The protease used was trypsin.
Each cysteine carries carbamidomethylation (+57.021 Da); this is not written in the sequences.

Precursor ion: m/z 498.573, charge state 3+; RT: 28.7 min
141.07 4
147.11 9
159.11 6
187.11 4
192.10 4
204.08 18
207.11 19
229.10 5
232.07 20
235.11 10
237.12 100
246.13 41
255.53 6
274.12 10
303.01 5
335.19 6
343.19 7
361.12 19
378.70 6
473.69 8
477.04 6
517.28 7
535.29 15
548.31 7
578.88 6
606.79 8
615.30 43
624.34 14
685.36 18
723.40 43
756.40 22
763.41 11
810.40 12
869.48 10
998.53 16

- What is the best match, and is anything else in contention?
  TYCAEIAHNVSTK
Estimated confidence: confident, 99%

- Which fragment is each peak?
  y1 = 147.11 | internal VS-CO = 159.11 | internal VS = 187.11 | internal CA-CO = 204.08 | internal CA = 232.07 | a2 = 237.12 | y3 = 335.19 | y6 2+ = 343.19 | internal CAE = 361.12 | y7 2+ = 378.70 | y10 2+ = 535.29 | y5 = 548.31 | y11-NH3 2+ = 606.79 | y11 2+ = 615.30 | y6 = 685.36 | y7 = 756.40 | y8 = 869.48 | y9 = 998.53

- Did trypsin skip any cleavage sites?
  Missed sites: 0.

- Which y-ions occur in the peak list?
  y1, y3, y5, y6, y7, y8, y9, y10 and y11.

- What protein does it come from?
  Large ribosomal subunit protein eL32z (RPL32A, P49211), residues 92 to 104.

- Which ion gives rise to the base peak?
  m/z 237.12: a2, the first 2 residues (TY), charge 1+, minus CO.